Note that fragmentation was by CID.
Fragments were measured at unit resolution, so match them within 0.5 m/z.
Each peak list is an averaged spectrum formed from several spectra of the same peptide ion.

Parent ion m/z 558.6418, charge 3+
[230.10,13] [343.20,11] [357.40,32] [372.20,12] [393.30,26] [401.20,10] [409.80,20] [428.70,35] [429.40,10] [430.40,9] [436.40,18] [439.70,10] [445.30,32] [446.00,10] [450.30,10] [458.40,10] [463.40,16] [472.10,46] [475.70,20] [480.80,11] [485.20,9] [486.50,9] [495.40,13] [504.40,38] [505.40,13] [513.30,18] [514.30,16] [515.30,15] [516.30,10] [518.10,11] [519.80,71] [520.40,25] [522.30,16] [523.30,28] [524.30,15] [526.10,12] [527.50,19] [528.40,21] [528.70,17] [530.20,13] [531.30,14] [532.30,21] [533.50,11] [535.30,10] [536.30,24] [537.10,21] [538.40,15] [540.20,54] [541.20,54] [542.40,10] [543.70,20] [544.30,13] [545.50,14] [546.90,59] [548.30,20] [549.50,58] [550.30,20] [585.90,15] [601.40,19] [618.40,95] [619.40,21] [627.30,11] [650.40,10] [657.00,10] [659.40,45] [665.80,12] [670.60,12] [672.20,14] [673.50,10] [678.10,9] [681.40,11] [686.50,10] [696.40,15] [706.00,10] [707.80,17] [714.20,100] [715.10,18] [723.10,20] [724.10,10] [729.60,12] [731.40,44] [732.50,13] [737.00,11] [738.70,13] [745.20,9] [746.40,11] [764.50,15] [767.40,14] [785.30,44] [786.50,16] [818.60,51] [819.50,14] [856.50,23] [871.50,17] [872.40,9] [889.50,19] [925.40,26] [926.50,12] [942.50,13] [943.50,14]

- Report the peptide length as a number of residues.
  15 residues in total.

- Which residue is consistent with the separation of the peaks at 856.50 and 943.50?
  Observed difference: 87.00. Matching residue: serine (S). Residue mass: 87.03.

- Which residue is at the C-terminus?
  It is lysine (K).

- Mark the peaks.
  357.40 y3, 504.40 y4, 618.40 y5, 731.40 y6, 818.60 y7, 409.80 y7²⁺, 889.50 y8, 445.30 y8²⁺, 480.80 y9²⁺, 723.10 y13²⁺, 230.10 b2, 343.20 b3, 785.30 b7, 393.30 b7²⁺, 856.50 b8, 428.70 b8²⁺, 943.50 b9, 585.90 b11²⁺, 659.40 b12²⁺, 764.50 b14²⁺, 519.80 b10-H2O²⁺, 601.40 b5 or y5-NH3, 505.40 y4 13C, 619.40 y5 13C, 732.50 y6 13C, 819.50 y7 13C

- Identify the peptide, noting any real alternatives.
  TQIEELAASINFPLK
Estimated confidence: almost certain, 99%

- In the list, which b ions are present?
  b2, b3, b7, b8, b9, b11, b12 and b14.

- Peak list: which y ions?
  y3, y4, y5, y6, y7, y8, y9 and y13.